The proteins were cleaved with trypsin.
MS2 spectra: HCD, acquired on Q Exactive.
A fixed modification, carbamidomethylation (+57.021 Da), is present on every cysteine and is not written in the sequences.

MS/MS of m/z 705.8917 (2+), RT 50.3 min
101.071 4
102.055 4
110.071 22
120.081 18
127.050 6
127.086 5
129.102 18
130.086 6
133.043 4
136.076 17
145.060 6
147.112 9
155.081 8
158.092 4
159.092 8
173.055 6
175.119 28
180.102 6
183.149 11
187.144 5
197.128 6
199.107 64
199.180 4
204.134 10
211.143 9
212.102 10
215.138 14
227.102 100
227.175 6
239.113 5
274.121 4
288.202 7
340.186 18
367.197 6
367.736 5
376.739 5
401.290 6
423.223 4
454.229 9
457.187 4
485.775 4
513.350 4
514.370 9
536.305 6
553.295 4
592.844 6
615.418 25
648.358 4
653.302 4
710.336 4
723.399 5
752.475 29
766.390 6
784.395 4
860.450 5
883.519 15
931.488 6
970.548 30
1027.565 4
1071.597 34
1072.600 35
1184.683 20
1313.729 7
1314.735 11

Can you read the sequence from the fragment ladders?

A neutral mass of 1409.769 Da follows from the precursor at m/z 705.8917 with charge 2+.

y series from the C-terminal end, starting value H2O + H+ (19.018):
y1 175.119: +156.101 = R
y2 288.202: +113.083 = L/I
y3 401.290: +113.088 = L/I
y4 514.370: +113.080 = L/I
y5 615.418: +101.048 = T
y6 752.475: +137.057 = H
y7 883.519: +131.044 = M
y8 970.548: +87.029 = S
y9 1071.597: +101.049 = T
y10 1184.683: +113.086 = L/I
y11 1313.729: +129.046 = E
Last y -> MH+ (whole peptide): 97.05 = P

Series: b; read from: N-terminus; start: a proton (1.007):
b2 227.102: +226.095 = a gap that could be E + P
b3 340.186: +113.084 = L/I

So the match is PELTSMHTLLLR, and its mass works out to 1409.770 Da. The steps do not tell L from I, so the letters chosen there are not shown by the ladders.

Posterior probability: 0.99
Fragment assignments:
102.055,imm(E)
110.071,imm(H)
158.092,y1-NH3
175.119,y1
187.144,int. LT-CO
197.128,int. LT-H2O
199.107,a2
199.180,int. LL-CO
215.138,int. LT
227.102,b2
227.175,int. LL
239.113,int. HT
288.202,y2
340.186,b3
367.736,y6-H2O++
376.739,y6++
401.290,y3
423.223,b4-H2O
457.187,int. TSMH
485.775,y8++
514.370,y4
536.305,y9++
592.844,y10++
615.418,y5
648.358,y11-H2O++
752.475,y6
883.519,y7
970.548,y8
1071.597,y9
1072.600,y9 M+1
1184.683,y10
1313.729,y11
1314.735,y11 M+1